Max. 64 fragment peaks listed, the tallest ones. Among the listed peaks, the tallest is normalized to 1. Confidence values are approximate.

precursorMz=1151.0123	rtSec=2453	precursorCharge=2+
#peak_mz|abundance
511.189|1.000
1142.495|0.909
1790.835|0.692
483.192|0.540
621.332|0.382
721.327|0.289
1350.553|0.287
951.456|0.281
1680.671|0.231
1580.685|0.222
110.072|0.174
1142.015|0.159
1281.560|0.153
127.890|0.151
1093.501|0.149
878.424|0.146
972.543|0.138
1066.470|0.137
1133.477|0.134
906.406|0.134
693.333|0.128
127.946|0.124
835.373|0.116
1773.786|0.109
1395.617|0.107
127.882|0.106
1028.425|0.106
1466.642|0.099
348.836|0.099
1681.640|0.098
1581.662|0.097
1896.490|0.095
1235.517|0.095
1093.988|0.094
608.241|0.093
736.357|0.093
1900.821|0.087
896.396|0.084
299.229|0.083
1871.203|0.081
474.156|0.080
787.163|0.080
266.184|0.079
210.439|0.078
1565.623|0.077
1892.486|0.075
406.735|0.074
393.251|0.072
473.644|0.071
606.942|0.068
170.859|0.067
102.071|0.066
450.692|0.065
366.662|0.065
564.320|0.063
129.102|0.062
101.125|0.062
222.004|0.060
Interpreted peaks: 393.251 -> y3 +FVK, 564.320 -> y5 +GN, 621.332 -> y6 +G, 736.357 -> y7 +D, 951.456 -> y9 +SQ, 1066.470 -> y10 +D, 1281.560 -> y12 +SQ, 1395.617 -> y13 +N, 1466.642 -> y14 +A, 1580.685 -> y15 +N, 1790.835 -> y17 +PI, 1093.501 -> y21++, 511.189 -> b5, 608.241 -> b6 +P, 721.327 -> b7 +I, 835.373 -> b8 +N, 906.406 -> b9 +A, 1235.517 -> b12 +NSQ, 1350.553 -> b13 +D, 1680.671 -> b16 +SQD, 1028.425 -> b20++, 129.102 -> y1-H2O, 1773.786 -> y17-NH3, 483.192 -> a5, 693.333 -> a7, 1142.015 -> prec-H2O++, 1142.495 -> prec-NH3++, 110.072 -> Imm-H
Interpretation: DNSGHPINANSQDSQDGGNFVK
Assignment confidence: confident
Modified residues: none
Monoisotopic mass: 2300.0054 Da
Backbone bonds with an ion: 14 of 21
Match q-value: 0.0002

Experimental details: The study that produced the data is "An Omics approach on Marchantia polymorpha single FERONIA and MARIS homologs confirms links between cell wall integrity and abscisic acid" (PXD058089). The sample was taken from Marchantia polymorpha. The sample: run type: fraction series; material: thallus with rhizoids; pooled conditions: Tak-1, Tak-2, Mpfer-1, Mpmri-1; extract: strong cation exchange fractionation; fraction: SCX fraction 5. Protease: trypsin. MS/MS on Q Exactive Plus, fragmentation by HCD.